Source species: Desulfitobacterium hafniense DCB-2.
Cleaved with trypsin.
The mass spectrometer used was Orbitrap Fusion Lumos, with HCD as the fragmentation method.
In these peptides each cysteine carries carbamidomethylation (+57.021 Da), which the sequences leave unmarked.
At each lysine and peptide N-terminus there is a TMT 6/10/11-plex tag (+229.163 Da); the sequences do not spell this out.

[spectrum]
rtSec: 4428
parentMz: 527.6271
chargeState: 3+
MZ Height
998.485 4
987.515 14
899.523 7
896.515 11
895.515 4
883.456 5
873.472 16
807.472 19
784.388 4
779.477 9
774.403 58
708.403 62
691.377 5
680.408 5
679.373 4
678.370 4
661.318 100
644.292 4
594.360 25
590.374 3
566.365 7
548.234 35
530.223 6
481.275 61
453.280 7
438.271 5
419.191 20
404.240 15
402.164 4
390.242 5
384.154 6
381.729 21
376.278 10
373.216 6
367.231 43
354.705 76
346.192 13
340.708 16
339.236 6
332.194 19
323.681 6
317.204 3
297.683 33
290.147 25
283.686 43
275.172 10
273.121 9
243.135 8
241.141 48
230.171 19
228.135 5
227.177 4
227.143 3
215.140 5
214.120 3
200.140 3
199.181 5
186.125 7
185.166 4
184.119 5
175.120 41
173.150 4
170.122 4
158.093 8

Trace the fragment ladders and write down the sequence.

Precursor (3+) at m/z 527.6271: neutral mass 1579.859 Da.

y series read C-terminus first; origin at water plus a proton (19.018):
y1 175.120: +156.102 = R
y2 290.147: +115.027 = D
y3 419.191: +129.044 = E
y4 548.234: +129.043 = E
y5 661.318: +113.084 = L/I
y6 774.403: +113.085 = L/I
y7 873.472: +99.069 = V
y8 987.515: +114.043 = N
From the last y ion to the whole peptide (MH+): 593.35 = a gap (residues unknown)

b series, N-terminal residue first, counted from a proton (1.007):
b1 367.231: +366.224 = H with the terminal +229.16
b2 481.275: +114.044 = N
b3 594.360: +113.085 = L/I
b4 708.403: +114.043 = N
b5 807.472: +99.069 = V

Peptide: HNLNVILEEDR | calculated mass: 1579.852 Da. Telling L from I takes more than these masses.

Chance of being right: 0.99
Explained peaks: 661.32 [y5] | 354.71 [b4++] | 708.40 [b4] | 481.28 [b2] | 774.40 [y6] | 241.14 [b2++] | 367.23 [b1] | 175.12 [y1] | 548.23 [y4] | 297.68 [b3++] | 594.36 [b3] | 290.15 [y2] | 419.19 [y3] | 230.17 [intact tag] | 807.47 [b5] | 873.47 [y7] | 404.24 [b5++] | 987.52 [y8] | 346.19 [b4-NH3++] | 273.12 [y2-NH3] | 779.48 [a5] | 243.14 [int(LE)] | 158.09 [y1-NH3] | 186.13 [int(NV-CO)] | 566.37 [a3] | 453.28 [a2] | 339.24 [a1] | 530.22 [y4-H2O] | 199.18 [int(IL-CO)] | 680.41 [a4] | 215.14 [int(LE-CO)] | 691.38 [b4-NH3] | 228.14 [int(NL)] | 184.12 [b1++] | 402.16 [y3-NH3] | 644.29 [y5-NH3] | 227.18 [int(IL)] | 200.14 [int(NL-CO)] | 214.12 [int(NV)]